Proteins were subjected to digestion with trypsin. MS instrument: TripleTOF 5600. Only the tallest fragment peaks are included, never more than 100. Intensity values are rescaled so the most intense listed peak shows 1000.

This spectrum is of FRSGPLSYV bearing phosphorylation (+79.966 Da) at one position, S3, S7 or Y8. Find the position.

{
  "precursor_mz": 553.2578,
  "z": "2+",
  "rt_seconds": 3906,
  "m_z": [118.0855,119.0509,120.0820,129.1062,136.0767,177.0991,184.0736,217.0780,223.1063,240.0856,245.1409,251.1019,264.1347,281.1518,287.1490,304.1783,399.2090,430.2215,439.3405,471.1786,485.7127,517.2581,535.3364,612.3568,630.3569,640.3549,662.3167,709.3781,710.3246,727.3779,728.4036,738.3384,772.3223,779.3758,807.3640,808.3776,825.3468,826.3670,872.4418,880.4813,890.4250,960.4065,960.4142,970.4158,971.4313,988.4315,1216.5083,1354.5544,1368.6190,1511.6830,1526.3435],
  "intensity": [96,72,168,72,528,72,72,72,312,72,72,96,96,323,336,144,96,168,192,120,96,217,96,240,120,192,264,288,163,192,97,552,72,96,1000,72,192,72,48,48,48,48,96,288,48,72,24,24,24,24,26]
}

S3 is the modified position, so the peptide reads FRS[+79.9663]GPLSYV. The observation of b3+ at 471.1786 and b6+ at 738.3384 is consistent with S3 and inconsistent with S7. The ions y2+ at 281.1518, b3+ at 471.1786 and b6+ at 738.3384 fit S3 and not Y8.

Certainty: very strong
Annotation: 118.0855 is y1+ | 120.0820 is F immonium | 136.0767 is Y immonium | 251.1019 is internal SY | 281.1518 is y2+ | 287.1490 is b2-NH3+ | 304.1783 is b2+ | 430.2215 is b4-H3PO4+ | 471.1786 is b3+ | 485.7127 is b8-H2O++ | 640.3549 is b6-H3PO4+ | 738.3384 is b6+ | 807.3640 is b7-H2O+ | 970.4158 is b8-H2O+ | 988.4315 is b8+